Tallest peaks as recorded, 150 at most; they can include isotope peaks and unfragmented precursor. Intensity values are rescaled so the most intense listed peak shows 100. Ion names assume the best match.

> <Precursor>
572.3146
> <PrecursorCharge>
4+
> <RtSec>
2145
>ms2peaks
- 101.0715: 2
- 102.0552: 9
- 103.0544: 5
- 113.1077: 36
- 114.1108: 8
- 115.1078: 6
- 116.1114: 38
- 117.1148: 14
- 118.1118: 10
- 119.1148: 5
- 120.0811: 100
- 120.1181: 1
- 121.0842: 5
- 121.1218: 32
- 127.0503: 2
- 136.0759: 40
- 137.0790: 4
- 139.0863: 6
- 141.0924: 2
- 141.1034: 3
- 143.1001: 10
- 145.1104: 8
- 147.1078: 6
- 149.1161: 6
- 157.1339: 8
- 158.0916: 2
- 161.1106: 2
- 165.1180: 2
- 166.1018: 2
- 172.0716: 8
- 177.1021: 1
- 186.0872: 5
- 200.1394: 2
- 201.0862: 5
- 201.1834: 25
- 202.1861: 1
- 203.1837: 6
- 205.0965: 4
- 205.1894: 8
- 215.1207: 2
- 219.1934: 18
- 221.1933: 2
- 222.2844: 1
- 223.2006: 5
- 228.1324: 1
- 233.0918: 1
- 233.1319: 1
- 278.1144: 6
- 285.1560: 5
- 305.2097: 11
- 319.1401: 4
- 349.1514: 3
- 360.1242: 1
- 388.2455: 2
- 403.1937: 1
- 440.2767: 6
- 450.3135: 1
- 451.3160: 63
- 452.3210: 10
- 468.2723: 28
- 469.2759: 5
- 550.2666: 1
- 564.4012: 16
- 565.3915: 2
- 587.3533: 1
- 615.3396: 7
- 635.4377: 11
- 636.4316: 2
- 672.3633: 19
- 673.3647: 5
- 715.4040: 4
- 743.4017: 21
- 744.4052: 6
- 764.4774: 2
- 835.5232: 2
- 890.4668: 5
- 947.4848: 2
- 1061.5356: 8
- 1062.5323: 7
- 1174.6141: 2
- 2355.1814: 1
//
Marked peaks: y1 +K(itraq8) 451.3160, y2 +I 564.4012, y3 +A 635.4377, y4 +E 764.4774, y5 +A 835.5232, b1 +(itraq8)-Y 468.2723, b2 +F 615.3396, b3 +G 672.3633, b4 +A 743.4017, b5 +F 890.4668, b6 +G 947.4848, b7 +N 1061.5356, b8 +L 1174.6141, a1 440.2767, a2 587.3533, a4 715.4040, internal-NA-CO 158.0916, internal-GN 172.0716, internal-FG-CO 177.1021, internal-NA 186.0872, internal-NL-CO 200.1394, internal-AE 201.0862, internal-FG 205.0965, internal-NL 228.1324, internal-YN 278.1144, internal-GNL 285.1560, internal-FGN 319.1401, internal-YNA 349.1514, imm. E 102.0552, imm. Y 136.0759, cleaved tag 305.2097, reporter 113.1077, reporter 114.1108, reporter 115.1078, reporter 116.1114, reporter 117.1148, reporter 118.1118, reporter 119.1148, reporter 120.1181, reporter 121.1218, imm. Y M+1 137.0790, y1 M+1 452.3210, b1 M+1 469.2759, b3 M+1 673.3647, b4 M+1 744.4052, b7 M+1 1062.5323
ID: (itraq8)-YFGAFGNLYNAEAIK(itraq8)
Confidence: very strong, 99%
Intensity explained: 66%; Cleavages seen: 13 of 14

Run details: The origin of the sample is Acanthochromis polyacanthus. Experimental condition: material: whole brain; time: juvenile, 5 weeks old; extract: protein, tryptic peptides, SCX fractionated; mixed channels: control and elevated CO2 (short-term, long-term, inter-generational) for sensitive and tolerant parental phenotypes. The protease here was trypsin. Mass spectrometer: Q Exactive HF.